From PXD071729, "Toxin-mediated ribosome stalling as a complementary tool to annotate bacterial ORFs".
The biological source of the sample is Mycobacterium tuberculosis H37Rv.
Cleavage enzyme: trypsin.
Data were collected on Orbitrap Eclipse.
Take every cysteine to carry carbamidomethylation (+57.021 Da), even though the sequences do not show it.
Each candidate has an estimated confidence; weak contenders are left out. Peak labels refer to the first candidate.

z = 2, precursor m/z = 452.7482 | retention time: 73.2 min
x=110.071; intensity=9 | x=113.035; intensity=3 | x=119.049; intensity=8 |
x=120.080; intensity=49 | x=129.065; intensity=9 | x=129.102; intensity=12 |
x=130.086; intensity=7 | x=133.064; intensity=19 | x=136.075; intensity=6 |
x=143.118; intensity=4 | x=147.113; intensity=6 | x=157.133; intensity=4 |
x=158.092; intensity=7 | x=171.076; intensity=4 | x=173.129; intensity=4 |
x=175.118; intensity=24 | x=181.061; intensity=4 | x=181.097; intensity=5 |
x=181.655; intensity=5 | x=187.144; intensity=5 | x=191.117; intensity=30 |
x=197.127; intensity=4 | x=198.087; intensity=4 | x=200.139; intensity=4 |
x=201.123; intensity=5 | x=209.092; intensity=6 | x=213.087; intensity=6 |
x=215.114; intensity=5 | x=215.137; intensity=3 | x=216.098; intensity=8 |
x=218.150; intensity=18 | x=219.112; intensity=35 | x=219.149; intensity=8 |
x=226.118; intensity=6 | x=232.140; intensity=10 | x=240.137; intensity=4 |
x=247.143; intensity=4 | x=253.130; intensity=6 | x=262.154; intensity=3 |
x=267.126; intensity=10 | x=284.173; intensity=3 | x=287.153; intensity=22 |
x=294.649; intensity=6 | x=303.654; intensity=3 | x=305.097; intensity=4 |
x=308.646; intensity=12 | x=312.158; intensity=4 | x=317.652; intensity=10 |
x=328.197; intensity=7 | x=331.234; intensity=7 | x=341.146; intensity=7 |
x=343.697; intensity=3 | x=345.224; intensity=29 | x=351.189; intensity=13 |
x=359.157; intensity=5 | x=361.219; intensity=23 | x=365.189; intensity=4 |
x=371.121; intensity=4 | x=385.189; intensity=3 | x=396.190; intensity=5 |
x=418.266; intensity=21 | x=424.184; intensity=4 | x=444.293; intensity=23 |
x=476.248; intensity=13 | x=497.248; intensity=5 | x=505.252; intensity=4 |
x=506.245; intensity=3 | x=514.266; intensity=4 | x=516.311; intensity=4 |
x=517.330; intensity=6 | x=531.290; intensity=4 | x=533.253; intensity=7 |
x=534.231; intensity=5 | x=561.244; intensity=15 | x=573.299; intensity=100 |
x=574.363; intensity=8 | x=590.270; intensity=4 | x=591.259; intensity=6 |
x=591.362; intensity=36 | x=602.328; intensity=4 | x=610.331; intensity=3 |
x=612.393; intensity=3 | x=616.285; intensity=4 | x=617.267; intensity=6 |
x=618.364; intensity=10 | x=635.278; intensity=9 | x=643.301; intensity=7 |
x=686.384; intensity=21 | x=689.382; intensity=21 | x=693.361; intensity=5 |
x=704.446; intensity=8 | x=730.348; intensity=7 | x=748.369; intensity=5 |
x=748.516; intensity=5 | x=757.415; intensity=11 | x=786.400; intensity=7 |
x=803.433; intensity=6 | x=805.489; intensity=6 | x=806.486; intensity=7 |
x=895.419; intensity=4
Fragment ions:
573.30: y(5)
120.08: imm(F)
219.11: b(2)
191.12: a(2)
175.12: y(1)
361.22: y(3)
287.15: y(5) 2+
686.38: y(6)
476.25: y(4)
757.42: y(7)
158.09: y(1)-NH3
312.16: PDV internal
343.70: y(6) 2+
262.15: y(2)
Call: FALPDVSR (prob. 0.99)
Mass error: +0.5 ppm; From protein: Transcriptional regulator FurA (furA, P9WN87); Protein positions: 46-53; Organism: Mycobacterium tuberculosis; Precursor neutral mass: 903.482 Da